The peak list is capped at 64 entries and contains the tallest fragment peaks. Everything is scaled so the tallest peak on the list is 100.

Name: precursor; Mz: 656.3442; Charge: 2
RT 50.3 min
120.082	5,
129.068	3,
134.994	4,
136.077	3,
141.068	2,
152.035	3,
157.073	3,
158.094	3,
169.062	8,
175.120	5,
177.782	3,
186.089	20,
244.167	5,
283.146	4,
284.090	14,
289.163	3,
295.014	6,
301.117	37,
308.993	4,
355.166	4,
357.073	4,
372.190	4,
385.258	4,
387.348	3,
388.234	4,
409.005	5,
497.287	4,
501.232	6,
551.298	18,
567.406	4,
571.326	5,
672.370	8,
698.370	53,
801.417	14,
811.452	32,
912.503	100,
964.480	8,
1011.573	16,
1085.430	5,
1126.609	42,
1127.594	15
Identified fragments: 120.082 [imm F] | 136.077 [imm Y] | 158.094 [a(2)] | 169.062 [b(2)-NH3] | 175.120 [y(1)] | 186.089 [b(2)] | 284.090 [b(3)-NH3] | 289.163 [y(2)] | 301.117 [b(3)] | 388.234 [y(3)] | 497.287 [y(8)-H2O(2+)] | 501.232 [b(5)] | 551.298 [y(4)] | 698.370 [y(5)] | 811.452 [y(6)] | 912.503 [y(7)] | 1011.573 [y(8)] | 1126.609 [y(9)]
Proposed peptide: GQN[+0.9840]VTIFYVNR (0.99)
Elemental formula: C59H90N16O18
Theoretical neutral mass: 1310.6619 Da
Matched intensity: 76%
Bond coverage: 9 of 10
Protein: Hyaluronidase-4 (HYAL4, Q2M3T9)
Protein positions: 84-94
Taxon: Homo sapiens
Measured neutral mass: 1310.674 Da
Order not shown by the fragments: G1-Q2

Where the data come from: Organism(s): Homo sapiens. The protein sample was treated with trypsin for digestion. Fragmentation method: HCD.